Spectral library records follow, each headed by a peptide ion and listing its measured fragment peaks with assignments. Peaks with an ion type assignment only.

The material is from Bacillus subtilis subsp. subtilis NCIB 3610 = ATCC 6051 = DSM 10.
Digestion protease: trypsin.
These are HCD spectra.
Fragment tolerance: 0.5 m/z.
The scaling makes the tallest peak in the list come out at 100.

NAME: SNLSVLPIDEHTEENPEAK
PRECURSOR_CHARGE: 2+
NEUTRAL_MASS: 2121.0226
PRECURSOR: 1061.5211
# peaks
- peak 1183.41 / 12 y10
- peak 1054.32 / 14 y9
- peak 917.31 / 22 y8
- peak 817.31 / 8 y7 iso1
- peak 816.29 / 13 y7
- peak 755.20 / 90 y13++
- peak 687.20 / 19 y6
- peak 615.40 / 7 b6 iso1
- peak 614.27 / 17 b6
- peak 596.24 / 15 b6-H2O
- peak 592.40 / 13 y10++
- peak 558.16 / 11 y5
- peak 501.18 / 25 b5
- peak 483.15 / 93 b5-H2O
- peak 444.23 / 35 y4
- peak 403.25 / 8 b4 iso1
- peak 402.18 / 49 b4
- peak 385.18 / 34 b4-H2O iso1
- peak 384.16 / 100 b4-H2O
- peak 315.17 / 56 b3
- peak 298.20 / 16 b3-NH3
- peak 297.22 / 15 b3-H2O
- peak 218.14 / 28 y2
- peak 202.12 / 75 b2
$$$$
Confidence: firm

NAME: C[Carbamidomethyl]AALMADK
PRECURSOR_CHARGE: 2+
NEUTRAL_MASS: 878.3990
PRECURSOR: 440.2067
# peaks
- peak 720.31 / 12 y7 iso1
- peak 719.29 / 33 y7
- peak 649.24 / 26 y6 iso1
- peak 648.15 / 99 y6
- peak 600.21 / 10 b6-H2O
- peak 578.28 / 9 y5 iso1
- peak 577.24 / 45 y5
- peak 465.17 / 14 y4 iso1
- peak 464.13 / 61 y4
- peak 431.43 / 44 p-H2O++
- peak 416.24 / 12 b4
- peak 398.10 / 8 b4-H2O
- peak 333.17 / 52 y3
- peak 303.11 / 51 b3
- peak 285.10 / 10 b3-H2O
- peak 262.11 / 46 y2
- peak 232.10 / 46 b2
- peak 204.08 / 100 a2
$$$$
Confidence: firm

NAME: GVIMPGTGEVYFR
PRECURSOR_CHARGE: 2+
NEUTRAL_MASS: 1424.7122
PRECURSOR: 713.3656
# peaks
- peak 1157.59 / 6 y10 iso1
- peak 1156.50 / 13 y10
- peak 1026.49 / 37 y9 iso1
- peak 1025.45 / 100 y9
- peak 1008.54 / 4 y9-NH3
- peak 1007.44 / 2 y9-H2O
- peak 929.52 / 3 y8 iso1
- peak 928.43 / 14 y8
- peak 872.58 / 1 y7 iso1
- peak 871.39 / 6 y7
- peak 771.35 / 2 y6 iso1
- peak 770.32 / 8 y6
- peak 704.44 / 2 p-H2O++
- peak 585.27 / 2 y4 iso1
- peak 584.23 / 6 y4
- peak 578.87 / 10 y10++
- peak 513.39 / 39 y9++
- peak 504.31 / 13 y9-H2O++
- peak 485.24 / 4 y3
- peak 401.12 / 3 b4
- peak 322.19 / 2 y2
- peak 270.16 / 59 b3
$$$$
Confidence: firm

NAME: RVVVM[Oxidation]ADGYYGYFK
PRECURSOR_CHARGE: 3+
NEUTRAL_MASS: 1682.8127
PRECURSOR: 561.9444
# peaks
- peak 898.25 / 19 y7 iso1
- peak 897.24 / 28 y7
- peak 844.23 / 15 b8
- peak 677.24 / 36 y5
- peak 513.98 / 37 y4
- peak 455.29 / 31 b4 iso1
- peak 454.25 / 100 b4
- peak 449.28 / 39 y7++
- peak 423.11 / 35 b8++
- peak 355.22 / 36 b3
- peak 327.20 / 15 a3
- peak 301.26 / 42 b5++
- peak 294.18 / 42 y2
$$$$
Confidence: firm